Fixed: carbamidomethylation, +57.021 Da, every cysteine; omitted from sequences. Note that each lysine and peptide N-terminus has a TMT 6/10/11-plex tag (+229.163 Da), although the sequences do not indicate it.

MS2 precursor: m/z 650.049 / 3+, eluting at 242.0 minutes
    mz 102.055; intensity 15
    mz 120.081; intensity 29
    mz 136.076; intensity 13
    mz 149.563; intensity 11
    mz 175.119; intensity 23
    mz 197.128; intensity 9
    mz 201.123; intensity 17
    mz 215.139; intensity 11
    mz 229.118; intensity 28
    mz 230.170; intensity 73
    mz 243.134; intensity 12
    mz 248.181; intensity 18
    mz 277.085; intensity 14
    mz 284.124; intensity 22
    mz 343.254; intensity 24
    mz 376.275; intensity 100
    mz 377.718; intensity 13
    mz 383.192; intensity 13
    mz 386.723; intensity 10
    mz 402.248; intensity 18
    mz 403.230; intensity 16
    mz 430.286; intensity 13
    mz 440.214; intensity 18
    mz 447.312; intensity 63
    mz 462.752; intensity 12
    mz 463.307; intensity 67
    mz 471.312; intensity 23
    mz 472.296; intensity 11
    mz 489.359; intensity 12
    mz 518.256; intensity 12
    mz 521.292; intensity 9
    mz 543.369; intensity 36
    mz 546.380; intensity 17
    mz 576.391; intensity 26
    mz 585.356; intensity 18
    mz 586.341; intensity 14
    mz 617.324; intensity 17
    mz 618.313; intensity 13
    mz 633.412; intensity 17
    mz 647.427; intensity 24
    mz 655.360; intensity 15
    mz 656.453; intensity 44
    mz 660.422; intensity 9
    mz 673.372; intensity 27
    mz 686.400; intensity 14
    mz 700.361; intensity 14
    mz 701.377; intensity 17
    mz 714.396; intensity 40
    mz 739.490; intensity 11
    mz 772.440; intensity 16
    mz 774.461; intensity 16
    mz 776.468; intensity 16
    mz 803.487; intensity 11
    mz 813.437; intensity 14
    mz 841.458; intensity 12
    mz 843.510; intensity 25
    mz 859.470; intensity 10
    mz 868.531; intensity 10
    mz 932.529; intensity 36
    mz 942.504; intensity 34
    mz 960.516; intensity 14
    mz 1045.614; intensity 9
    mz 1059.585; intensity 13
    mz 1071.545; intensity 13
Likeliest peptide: IQDSVSTVIEALSK, 99%
Calculated monoisotopic mass: 1947.1294 Da
Explained intensity: 41%
Backbone bonds with an ion: 13 of 13
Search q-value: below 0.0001
Neutral mass: 1947.125 Da
Order not fixed by the main ion series: none
Annotated peaks: 376.275 [y1 +K], 463.307 [y2 +S], 576.391 [y3 +L], 647.427 [y4 +A], 776.468 [y5 +E], 343.254 [b1 +I], 471.312 [b2 +Q], 586.341 [b3 +D], 673.372 [b4 +S], 772.440 [b5 +V], 859.470 [b6 +S], 960.516 [b7 +T], 1059.585 [b8 +V], 655.360 [b4-H2O], 841.458 [b6-H2O], 942.504 [b7-H2O], 932.529 [a7], 102.055 [immonium E], 230.170 [tag ion]
Another precursor seems to contribute: LQNEIEDLM(ox)VDVER (3+, m/z 650.00): 175.119 [y1], 403.230 [y3], 518.256 [y4], 585.356 [b3], 617.324 [y5], 714.396 [b4], 1071.545 [b7]

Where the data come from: Sample species: Sus scrofa domesticus. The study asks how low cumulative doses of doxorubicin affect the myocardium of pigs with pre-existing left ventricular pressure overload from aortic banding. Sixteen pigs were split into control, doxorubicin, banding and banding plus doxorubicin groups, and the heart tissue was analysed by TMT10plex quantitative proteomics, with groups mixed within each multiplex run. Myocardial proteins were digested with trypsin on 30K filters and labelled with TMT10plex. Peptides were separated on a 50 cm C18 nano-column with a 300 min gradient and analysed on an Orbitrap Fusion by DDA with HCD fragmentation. Conditions of this sample: strain: Large White; material: myocardial tissue. Proteins were digested with trypsin. Acquisition details: instrument Orbitrap Fusion, fragmentation HCD.